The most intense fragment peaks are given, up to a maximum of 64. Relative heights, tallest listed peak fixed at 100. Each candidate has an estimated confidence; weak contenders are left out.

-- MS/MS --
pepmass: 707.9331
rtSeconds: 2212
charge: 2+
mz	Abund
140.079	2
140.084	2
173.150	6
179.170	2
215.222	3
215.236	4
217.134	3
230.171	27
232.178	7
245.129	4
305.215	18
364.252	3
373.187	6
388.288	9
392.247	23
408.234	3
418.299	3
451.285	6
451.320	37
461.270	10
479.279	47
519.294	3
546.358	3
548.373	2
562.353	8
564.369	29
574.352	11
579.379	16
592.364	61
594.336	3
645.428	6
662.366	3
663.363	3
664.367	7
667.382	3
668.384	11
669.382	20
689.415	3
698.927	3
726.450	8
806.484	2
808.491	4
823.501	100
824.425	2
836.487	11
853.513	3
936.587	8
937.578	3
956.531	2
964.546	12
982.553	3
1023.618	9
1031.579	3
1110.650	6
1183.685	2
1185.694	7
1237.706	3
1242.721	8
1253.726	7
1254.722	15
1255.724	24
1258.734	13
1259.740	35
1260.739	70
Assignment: [TMTpro]-SSLPFQK[TMTpro] - 0.99
PTMs: a TMTpro tag on the N-terminus and a TMTpro tag on K7
Molecular formula: C53[13C]14H109N11[15N]4O17
Calculated monoisotopic mass: 1413.8477 Da
Precursor mass error: +2.8 ppm
Intensity explained: 56%
Bonds covered: 6 of 6
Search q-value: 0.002
Organism: Homo sapiens
Labelled peaks: int(PF-28) 217.134; int(PF) 245.129; whole tag 305.215; a1 364.252; int(PFQ) 373.187; b1 392.247; a2 451.285; y1 451.320; b2-18 461.270; b2 479.279; y2-17 562.353; a3 564.369; b3-18 574.352; y2 579.379; b3 592.364; b4 689.415; parent-18^2 698.927; y3 726.450; a5 808.491; y4 823.501; b5 836.487; y5 936.587; b6 964.546; y6 1023.618

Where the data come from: Sample: Homo sapiens. Conditions of this sample: material: cells; health: childhood B cell precursor acute lymphoblastic leukemia; extract: soluble protein after heat treatment; fraction: 56. Cleaved with trypsin. Which instrument and fragmentation? Q Exactive HF and HCD.